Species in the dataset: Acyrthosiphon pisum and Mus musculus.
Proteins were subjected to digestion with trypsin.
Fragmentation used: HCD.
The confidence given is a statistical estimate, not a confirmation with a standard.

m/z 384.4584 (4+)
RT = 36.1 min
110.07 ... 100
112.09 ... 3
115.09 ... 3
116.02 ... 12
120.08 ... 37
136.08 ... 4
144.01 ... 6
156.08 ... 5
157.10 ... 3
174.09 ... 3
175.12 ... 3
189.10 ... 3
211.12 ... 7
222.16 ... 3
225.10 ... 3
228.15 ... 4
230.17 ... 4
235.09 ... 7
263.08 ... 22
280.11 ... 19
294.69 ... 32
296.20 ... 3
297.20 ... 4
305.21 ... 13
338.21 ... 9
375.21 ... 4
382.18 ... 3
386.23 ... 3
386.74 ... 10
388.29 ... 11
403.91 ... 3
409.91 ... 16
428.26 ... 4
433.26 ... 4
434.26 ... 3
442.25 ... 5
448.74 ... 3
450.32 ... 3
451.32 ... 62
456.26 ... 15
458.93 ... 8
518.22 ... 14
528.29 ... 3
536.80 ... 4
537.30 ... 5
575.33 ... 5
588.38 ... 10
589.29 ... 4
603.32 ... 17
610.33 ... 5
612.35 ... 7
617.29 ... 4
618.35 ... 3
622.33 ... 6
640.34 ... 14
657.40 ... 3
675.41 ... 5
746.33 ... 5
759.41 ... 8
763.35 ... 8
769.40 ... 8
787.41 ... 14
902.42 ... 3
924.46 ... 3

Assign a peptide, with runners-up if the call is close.
C(cam)FARVEPSHK(tmtpro) (0.99)

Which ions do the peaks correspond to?
mz,ion
110.07,imm(H)
112.09,imm(R-NH3)
120.08,imm(F)
225.10,internal SH
228.15,internal AR
280.11,a2
294.69,y2++
305.21,cleaved tag
338.21,y3++
382.18,b6++
386.23,y7+++
386.74,y4++
409.91,y8+++
442.25,y5-H2O++
451.32,y1
456.26,internal ARVE
458.93,y9+++
518.22,b4-NH3
588.38,y2
617.29,b5-NH3
657.40,y3-H2O
675.41,y3
746.33,b6-NH3
763.35,b6

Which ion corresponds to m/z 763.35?
m/z 763.35, ion b6, the first 6 residues (CFARVE), charge 1+.